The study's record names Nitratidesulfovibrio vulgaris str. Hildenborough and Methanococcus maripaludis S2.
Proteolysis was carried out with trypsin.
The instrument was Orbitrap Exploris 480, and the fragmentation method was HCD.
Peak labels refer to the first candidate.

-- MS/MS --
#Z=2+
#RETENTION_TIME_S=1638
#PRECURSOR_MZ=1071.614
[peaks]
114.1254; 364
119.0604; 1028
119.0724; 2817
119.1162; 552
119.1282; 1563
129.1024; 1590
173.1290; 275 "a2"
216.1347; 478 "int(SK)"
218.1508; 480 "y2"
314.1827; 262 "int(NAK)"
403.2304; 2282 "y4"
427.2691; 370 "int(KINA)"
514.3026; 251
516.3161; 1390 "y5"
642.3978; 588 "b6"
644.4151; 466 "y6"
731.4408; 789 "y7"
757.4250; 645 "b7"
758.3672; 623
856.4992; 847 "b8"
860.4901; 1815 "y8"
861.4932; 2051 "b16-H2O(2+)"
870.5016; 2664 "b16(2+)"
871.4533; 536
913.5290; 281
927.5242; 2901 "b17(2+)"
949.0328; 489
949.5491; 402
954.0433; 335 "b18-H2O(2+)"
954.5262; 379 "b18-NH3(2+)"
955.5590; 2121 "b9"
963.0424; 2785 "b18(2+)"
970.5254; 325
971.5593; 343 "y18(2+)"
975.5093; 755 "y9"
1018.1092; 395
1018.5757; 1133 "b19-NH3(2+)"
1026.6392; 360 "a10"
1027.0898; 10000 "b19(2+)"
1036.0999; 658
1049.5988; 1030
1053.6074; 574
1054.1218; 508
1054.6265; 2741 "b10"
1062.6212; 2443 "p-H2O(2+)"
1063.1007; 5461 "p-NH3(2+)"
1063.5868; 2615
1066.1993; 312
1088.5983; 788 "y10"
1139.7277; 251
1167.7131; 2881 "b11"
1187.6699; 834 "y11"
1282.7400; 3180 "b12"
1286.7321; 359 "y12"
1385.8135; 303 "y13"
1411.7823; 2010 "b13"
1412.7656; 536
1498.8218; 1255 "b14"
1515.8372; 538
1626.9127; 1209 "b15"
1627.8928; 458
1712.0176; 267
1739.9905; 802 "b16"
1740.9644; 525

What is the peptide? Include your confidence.
TVTAIRDVVVIDESKINAKA
Estimated confidence: almost certain, 99%
Other possibilities: none close